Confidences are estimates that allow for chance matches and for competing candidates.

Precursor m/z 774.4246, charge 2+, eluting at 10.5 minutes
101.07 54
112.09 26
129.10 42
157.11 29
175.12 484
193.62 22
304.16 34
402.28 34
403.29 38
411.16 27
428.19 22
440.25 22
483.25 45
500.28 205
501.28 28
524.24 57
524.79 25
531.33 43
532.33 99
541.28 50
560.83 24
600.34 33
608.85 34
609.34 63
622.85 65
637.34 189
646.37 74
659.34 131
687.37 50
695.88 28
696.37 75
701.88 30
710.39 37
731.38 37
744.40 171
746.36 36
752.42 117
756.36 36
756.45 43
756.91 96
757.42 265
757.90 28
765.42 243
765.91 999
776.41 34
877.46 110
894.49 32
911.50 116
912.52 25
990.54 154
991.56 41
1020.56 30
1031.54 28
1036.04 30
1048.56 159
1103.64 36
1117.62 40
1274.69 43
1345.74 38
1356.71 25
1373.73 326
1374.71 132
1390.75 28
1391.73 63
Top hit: GAQGNIITRHPVER (very strong)
Chemical formula: C65H110N24O20
Monoisotopic mass: 1546.8328 Da
Backbone bonds with an ion: 8 of 13
Taxon: Akkermansia muciniphila
Observed mass: 1546.835 Da
Residues whose order the peaks leave open: G1-A2, Q3-N5, T8-R9, P11-V12
Fragment assignments:
  101.07 a2
  112.09 R-NH3 immonium
  157.11 y1-H2O
  175.12 y1
  304.16 y2
  411.16 b5-NH3
  428.19 b5
  483.25 y4-NH3
  500.28 y4
  524.24 b6-NH3
  524.79 b10^2
  541.28 b6
  560.83 y9^2
  608.85 y10-H2O^2
  609.34 y10-NH3^2
  622.85 b12^2
  637.34 y5
  687.37 b13^2
  701.88 y12-NH3^2
  710.39 y12^2
  765.42 precursor-H2O^2
  765.91 precursor-NH3^2
  776.41 y6-NH3
  877.46 y7-NH3
  894.49 y7
  911.50 b9
  990.54 y8-NH3
  1031.54 b10-NH3
  1048.56 b10
  1103.64 y9-NH3
  1274.69 y11-NH3
  1356.71 b13-NH3
  1373.73 b13

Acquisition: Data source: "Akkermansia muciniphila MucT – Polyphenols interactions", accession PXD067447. The sample material stems from Akkermansia muciniphila ATCC BAA-835. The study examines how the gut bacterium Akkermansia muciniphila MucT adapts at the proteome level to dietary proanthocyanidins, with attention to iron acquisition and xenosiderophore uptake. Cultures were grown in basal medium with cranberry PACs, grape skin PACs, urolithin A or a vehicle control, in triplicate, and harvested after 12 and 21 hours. Experimental condition: strain: MucT (ATCC BAA-835); material: cells; medium: basal medium; treatment: vehicle control; time: 12 h. The digestion used trypsin. The instrument was Orbitrap Exploris 480, and the fragmentation method was HCD.